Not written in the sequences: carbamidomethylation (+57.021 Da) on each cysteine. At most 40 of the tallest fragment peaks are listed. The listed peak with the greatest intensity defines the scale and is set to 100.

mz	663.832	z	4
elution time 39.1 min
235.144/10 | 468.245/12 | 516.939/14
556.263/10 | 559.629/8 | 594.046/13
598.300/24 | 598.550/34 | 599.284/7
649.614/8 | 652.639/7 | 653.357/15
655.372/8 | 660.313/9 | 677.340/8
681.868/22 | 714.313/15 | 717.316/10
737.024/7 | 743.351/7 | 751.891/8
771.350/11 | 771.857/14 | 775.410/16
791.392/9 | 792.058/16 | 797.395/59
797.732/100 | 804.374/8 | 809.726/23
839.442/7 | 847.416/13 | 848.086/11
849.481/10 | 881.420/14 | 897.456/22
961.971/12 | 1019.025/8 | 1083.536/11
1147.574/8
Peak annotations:
653.357	y(5)
849.481	y(7)
681.868	y(11)^2
516.939	y(12)^3
559.629	y(13)^3
961.971	y(15)^2
797.395	y(19)^3
598.300	y(19)^4
599.284	b(5)-18
235.144	a(2)
468.245	internal PQEL
714.313	internal PQELMD
598.550	y(19)^4 isotope
797.732	y(19)^3 isotope
Peptide call: YVPQELMDQWELRDPVTNYKK (90%)
Molecular formula: C120H182N30O36S; Calculated mass: 2651.3054 Da; Share of listed intensity explained: 54%; Neutral mass: 2651.299 Da; Stretches of unproven order: Y1-V2, P3-L6, M7-D8, E11-D14, P15-V16, T17-K21

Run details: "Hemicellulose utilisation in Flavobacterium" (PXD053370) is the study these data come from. This one is from Flavobacterium sp. F52. Sample conditions: strain: DSM2064 (UW101); material: whole cells; medium: minimal A medium with xyloglucan. Proteolytic enzyme: trypsin. Run on Orbitrap Fusion.